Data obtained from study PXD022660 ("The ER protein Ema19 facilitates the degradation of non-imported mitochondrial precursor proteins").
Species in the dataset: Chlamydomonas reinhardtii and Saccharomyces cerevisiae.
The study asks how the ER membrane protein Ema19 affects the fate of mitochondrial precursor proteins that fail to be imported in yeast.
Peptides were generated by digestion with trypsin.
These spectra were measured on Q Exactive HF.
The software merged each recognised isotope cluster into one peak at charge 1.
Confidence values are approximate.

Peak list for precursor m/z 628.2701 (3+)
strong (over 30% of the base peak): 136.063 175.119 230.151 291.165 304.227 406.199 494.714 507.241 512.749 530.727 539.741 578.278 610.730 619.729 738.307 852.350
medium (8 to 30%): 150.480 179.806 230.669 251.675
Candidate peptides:
1. KTPTQEEGC(+57.02)NC(+57.02)ATDSGK - 90%
Chemical formula: C72H119N23O32S2 | Calculated mass: 1881.7833 Da | Explained intensity: 50% | Backbone bonds with an ion: 7 of 16 | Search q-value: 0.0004 | Protein's organism: Saccharomyces cerevisiae | Order taken from the database: K1-T2, P3-C9, S15-K17
Peak identities: 230.151 -> b2 | 291.165 -> y3 | 406.199 -> y4 | 507.241 -> y5 | 578.278 -> y6 | 738.307 -> y7 | 852.350 -> y8